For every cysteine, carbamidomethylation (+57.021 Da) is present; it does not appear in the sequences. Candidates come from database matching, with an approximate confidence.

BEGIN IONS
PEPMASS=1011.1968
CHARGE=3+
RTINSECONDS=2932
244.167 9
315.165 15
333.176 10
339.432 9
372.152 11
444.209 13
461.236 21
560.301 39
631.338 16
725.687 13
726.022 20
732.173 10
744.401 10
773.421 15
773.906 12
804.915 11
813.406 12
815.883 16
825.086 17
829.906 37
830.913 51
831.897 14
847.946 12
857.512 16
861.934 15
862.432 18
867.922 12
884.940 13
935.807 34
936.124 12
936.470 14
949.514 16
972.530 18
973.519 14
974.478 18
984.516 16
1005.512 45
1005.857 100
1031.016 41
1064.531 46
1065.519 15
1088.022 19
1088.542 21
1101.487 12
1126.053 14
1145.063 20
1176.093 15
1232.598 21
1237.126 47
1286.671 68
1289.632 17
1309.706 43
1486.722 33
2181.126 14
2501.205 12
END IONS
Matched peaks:
333.18,y3
461.24,y4
560.30,y5
631.34,y6
857.51,y8
972.53,y9
1309.71,y12
773.42,y14++
984.52,y18++
949.51,b8
1064.53,b9
1486.72,b13
861.93,b15++
1088.02,b19++
315.17,y3-H2O
444.21,y4-NH3
1005.51,prec-NH3+++
862.43,b15++ isotope
Peptide call: KVVEINHEDLGHDHVSHLDILAVQEGK
Estimated confidence: 90%
Alternative assignments: nothing close
Mods: none | Molecular formula: C132H211N39O43 | Calculated mass: 3030.5523 Da | Precursor error: +5.4 ppm | Explained intensity: 34% | Taxon: Homo sapiens | Observed mass: 3030.569 Da

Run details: Source species: Homo sapiens. Recorded for this sample: strain: U2OS; treatment: untreated; time: 0 h; extract: His10-SUMO-2 conjugate purification (denaturing). Digestion enzyme: trypsin. MS2 fragmentation method: HCD.